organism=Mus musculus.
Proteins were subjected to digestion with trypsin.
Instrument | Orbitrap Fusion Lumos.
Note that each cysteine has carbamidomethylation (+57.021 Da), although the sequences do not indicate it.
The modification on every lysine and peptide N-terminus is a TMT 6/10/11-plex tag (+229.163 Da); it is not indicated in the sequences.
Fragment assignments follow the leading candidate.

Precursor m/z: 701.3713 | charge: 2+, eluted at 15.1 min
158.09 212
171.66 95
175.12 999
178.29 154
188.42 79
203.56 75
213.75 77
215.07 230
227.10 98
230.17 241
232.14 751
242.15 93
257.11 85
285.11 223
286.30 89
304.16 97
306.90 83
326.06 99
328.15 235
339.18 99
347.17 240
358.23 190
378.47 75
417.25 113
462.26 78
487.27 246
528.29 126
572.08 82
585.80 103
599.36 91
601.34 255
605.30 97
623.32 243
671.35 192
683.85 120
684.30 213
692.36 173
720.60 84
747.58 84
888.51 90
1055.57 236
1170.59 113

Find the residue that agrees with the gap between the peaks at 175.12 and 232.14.
gap=57.02; residue=glycine (G); residue mass=57.02

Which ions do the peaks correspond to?
y1-NH3 = 158.09, y1 = 175.12, internal EP = 227.10, whole tag = 230.17, y2 = 232.14, y3 = 347.17, b1 = 358.23, b6-NH3++ = 462.26, b2 = 487.27, b7++ = 528.29, b8++ = 585.80, b9-H2O++ = 605.30, prec-H2O++ = 692.36, b7 = 1055.57, b8 = 1170.59

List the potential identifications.
* QEPVRTDDGR, secure

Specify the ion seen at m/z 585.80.
Identity of m/z 585.80: b8++ - the first 8 residues (QEPVRTDD), charge 2+.

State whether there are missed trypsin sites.
Total missed: 1 (after R5).

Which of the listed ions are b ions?
b1, b2, b7 and b8.

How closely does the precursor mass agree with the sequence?
The calculated m/z comes out at 701.3678, for an error of +5.0 ppm.